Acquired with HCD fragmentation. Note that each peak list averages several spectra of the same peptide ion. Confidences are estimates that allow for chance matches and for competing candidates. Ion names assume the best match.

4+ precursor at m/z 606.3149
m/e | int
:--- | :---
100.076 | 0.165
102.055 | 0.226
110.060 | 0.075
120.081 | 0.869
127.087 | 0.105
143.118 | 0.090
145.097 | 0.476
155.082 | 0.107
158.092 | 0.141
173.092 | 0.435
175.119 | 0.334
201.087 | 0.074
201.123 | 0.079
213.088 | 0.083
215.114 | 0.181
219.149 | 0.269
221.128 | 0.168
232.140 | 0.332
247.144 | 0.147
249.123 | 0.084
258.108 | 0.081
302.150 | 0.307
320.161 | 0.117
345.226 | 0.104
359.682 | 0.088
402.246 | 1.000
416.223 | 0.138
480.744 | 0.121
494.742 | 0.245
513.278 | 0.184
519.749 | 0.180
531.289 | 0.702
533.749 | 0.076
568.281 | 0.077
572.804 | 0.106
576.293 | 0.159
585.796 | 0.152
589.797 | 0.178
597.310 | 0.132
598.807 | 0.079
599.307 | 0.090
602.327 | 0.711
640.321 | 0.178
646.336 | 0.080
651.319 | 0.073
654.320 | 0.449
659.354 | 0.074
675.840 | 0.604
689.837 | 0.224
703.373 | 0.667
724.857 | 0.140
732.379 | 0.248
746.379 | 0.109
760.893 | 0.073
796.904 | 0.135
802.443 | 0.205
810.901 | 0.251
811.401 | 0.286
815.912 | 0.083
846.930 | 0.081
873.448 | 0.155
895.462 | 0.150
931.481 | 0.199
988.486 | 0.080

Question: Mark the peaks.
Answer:
402.246 → y(4)
120.081 → F immonium
602.327 → y(6)
531.289 → y(5)
703.373 → y(7)
145.097 → a(2)
173.092 → b(2)
175.119 → y(1)
232.140 → y(2)
302.150 → b(3)-H2O
219.149 → int FV-CO
102.055 → E immonium
802.443 → y(8)
931.481 → y(9)
513.278 → y(5)-H2O
215.114 → y(2)-NH3
221.128 → int TF-CO
247.144 → int FV
158.092 → y(1)-NH3
320.161 → b(3)
155.082 → b(2)-H2O
345.226 → y(3)
249.123 → int TF
258.108 → int AEG
201.123 → int VT
201.087 → int AE

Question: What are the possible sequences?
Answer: ATFVVDPQGIIQAIEVTAEGIGR with a potassium ion in place of a proton (+37.956 Da) (unlocalised)
Reliability: high, 99%

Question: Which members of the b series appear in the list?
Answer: b2 and b3.

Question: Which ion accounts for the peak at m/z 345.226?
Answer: What appears at m/z 345.226 is y(3), namely the last 3 residues (IGR), charge 1+.